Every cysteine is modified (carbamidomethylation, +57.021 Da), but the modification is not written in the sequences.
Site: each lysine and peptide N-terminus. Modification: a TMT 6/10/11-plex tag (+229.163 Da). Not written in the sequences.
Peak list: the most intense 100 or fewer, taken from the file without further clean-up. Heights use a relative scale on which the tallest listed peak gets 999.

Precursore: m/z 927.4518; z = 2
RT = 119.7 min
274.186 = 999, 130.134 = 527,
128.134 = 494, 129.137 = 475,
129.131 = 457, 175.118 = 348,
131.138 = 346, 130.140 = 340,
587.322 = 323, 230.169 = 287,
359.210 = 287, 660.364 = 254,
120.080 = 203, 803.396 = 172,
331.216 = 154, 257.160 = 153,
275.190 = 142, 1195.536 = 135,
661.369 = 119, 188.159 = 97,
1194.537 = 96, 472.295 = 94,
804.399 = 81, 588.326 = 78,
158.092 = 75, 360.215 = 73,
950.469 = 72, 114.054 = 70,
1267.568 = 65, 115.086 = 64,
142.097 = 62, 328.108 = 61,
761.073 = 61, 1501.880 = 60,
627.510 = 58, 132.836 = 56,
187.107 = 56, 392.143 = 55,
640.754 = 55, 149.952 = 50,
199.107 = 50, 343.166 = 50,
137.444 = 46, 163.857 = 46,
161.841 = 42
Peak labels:
  175.12 y1
  274.19 y2
  660.36 y6
  1267.57 y11
  359.21 b1
  472.30 b2
  587.32 b3
  803.40 b5
  950.47 b6
  1194.54 b8
  158.09 y1-NH3
  257.16 y2-NH3
  331.22 a1
  392.14 internal FED
  120.08 immonium F
  230.17 intact tag
  128.13 reporter
  129.13 reporter
  129.14 reporter
  130.13 reporter
  130.14 reporter
  131.14 reporter
  275.19 y2 iso1
  360.22 b1 iso1
  588.33 b3 iso1
  661.37 y6 iso1
  804.40 b5 iso1
  1195.54 b8 iso1
Ranking: {"ELDSEFEDLASDVR": "firm, 99%"}
Modified residues: only the fixed ones
Calculated monoisotopic mass: 1852.8893 Da
Precursor mass error: -0.2 ppm
Explained intensity: 88%
Organism: Homo sapiens
Precursor neutral mass: 1852.889 Da

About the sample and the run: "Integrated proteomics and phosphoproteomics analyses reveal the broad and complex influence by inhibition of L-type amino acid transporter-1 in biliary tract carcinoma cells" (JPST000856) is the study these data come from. Source organism: Homo sapiens. Conditions of this sample: strain: KKU-213; material: biliary tract cancer cells; extract: whole proteome. The digesting enzyme was trypsin. Instrument for these spectra: Q Exactive.